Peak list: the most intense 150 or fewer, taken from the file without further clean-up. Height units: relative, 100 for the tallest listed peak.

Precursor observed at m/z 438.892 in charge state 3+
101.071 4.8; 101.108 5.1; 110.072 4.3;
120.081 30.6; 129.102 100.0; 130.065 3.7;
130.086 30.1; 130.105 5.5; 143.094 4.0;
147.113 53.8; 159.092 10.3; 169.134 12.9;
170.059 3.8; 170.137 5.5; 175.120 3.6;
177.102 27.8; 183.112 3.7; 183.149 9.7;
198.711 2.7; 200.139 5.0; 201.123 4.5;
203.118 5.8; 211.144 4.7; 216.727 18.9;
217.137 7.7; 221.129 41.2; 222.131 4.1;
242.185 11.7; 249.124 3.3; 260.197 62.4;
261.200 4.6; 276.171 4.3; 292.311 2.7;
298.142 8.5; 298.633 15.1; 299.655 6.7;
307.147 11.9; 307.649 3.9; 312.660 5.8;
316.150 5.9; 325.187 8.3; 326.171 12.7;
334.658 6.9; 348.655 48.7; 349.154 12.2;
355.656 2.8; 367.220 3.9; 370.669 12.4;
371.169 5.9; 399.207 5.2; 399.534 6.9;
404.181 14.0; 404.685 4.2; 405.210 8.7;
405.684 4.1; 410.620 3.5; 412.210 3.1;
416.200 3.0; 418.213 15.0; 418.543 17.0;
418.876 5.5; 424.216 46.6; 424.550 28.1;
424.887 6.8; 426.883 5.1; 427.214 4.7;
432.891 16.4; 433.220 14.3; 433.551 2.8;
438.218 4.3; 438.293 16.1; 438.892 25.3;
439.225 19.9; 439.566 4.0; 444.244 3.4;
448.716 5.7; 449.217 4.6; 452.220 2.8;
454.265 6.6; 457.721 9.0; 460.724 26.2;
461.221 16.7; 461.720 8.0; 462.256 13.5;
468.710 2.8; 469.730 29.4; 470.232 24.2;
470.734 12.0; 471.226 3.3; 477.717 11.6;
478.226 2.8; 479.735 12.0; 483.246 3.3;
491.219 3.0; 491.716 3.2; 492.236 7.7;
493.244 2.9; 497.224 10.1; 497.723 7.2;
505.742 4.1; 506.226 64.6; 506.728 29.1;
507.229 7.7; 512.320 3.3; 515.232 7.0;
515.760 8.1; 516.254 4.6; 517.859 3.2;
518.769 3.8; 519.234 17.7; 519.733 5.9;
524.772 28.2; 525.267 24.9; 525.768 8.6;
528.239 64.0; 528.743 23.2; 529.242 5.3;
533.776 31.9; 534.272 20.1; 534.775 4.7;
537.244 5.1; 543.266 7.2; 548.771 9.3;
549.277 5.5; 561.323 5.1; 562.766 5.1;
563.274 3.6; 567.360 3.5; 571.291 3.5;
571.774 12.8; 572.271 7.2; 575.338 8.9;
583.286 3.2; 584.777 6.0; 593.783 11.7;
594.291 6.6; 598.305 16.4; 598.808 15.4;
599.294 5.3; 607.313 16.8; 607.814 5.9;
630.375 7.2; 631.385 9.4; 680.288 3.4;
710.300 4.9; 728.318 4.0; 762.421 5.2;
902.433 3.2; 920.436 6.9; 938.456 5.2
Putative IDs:
1. TFKPIDLSDLK with a calcium ion in place of two protons (+37.947 Da); the site is not settled 90%
Organism: Mus musculus; Observed mass: 1313.654 Da
Ion assignments:
imm(K): 101.108
imm(F): 120.081
y1-18: 129.102
y1-17: 130.086
y1-18 isotope: 130.105
y1: 147.113
int. LS-18: 183.112
int. PI-28: 183.149
int. LS: 201.123
int. PI: 211.144
a2: 221.129
a2 isotope: 222.131
y2-18: 242.185
b2: 249.124
y2: 260.197
y2 isotope: 261.200
int. FK: 276.171
int. LSD-18: 298.142
int. LSD: 316.150
y6-18^2: 355.656
b6^2: 370.669
b6^2 isotope: 371.169
y10^3: 405.210
prec-18^3: 432.891
prec^3: 438.892
prec^3 isotope: 439.225
y4-18: 444.244
y8-18^2: 460.724
y8-18^2 isotope: 461.221
y8-18^2 2nd isotope: 461.720
y4: 462.256
y8^2: 469.730
y8^2 isotope: 470.232
y8^2 2nd isotope: 470.734
b9-18^2: 519.234
b9-18^2 isotope: 519.733
y9-18^2: 524.772
b9^2: 528.239
b9^2 isotope: 528.743
b9^2 2nd isotope: 529.242
y9^2: 533.776
y5: 575.338
b10^2: 584.777
y10-18^2: 598.305
y10-18^2 isotope: 598.808
y10^2: 607.313
y10^2 isotope: 607.814
y6-18: 710.300
y6: 728.318
y8-18: 920.436
y8: 938.456

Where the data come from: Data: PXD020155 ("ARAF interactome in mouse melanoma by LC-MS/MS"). The sample was obtained from Mus musculus. Proteins were digested with trypsin. Acquisition details: instrument Q Exactive HF-X, fragmentation HCD.